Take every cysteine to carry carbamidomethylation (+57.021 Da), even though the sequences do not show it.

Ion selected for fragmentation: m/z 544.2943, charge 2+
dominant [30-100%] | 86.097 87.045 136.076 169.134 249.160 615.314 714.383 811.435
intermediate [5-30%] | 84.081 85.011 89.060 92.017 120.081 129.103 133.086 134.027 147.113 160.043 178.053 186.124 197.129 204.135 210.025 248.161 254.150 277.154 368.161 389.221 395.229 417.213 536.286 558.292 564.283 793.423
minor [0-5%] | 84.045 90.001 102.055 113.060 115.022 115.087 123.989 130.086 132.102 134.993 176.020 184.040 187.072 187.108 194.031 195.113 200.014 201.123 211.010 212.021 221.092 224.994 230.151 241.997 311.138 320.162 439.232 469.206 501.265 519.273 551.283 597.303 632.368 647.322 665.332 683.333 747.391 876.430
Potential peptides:
  IYPVGYFTK (confidence 99%)
Modifications: none
Molecular formula: C55H78N10O13
Calculated monoisotopic mass: 1086.5750 Da
Precursor mass error: -0.9 ppm
Share of listed intensity explained: 75%
Cleavages seen: 7 of 8
Protein: Corneodesmosin (CDSN, Q15517)
Location: 318-326
Organism: Homo sapiens
Precursor neutral mass: 1086.574 Da
Order taken from the database: I1-Y2
Fragment ions: {"84.081": "imm. K-NH3", "86.097": "imm. L/I", "120.081": "imm. F", "129.103": "y1-H2O", "130.086": "y1-NH3", "136.076": "imm. Y", "147.113": "y1", "169.134": "int. PV-CO", "197.129": "int. PV", "221.092": "int. GY", "230.151": "y2-H2O", "248.161": "y2", "249.160": "a2", "254.150": "int. PVG", "277.154": "b2", "311.138": "int. YF", "320.162": "int. VGY", "368.161": "int. GYF", "395.229": "y3", "417.213": "int. YPVG", "469.206": "int. GYFT", "558.292": "y4", "564.283": "int. PVGYF", "597.303": "y5-H2O", "615.314": "y5", "665.332": "int. PVGYFT", "714.383": "y6", "793.423": "y7-H2O", "811.435": "y7"}

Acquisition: Taxonomy: Homo sapiens. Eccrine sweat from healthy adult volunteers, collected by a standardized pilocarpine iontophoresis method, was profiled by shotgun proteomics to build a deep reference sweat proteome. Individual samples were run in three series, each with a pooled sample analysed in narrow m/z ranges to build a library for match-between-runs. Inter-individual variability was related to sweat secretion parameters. Sample details: material: eccrine sweat; clinical group: healthy. Digested with trypsin. Instrument = Q Exactive Plus. Fragment peaks have been charge-reduced to 1+ wherever their charge could be determined.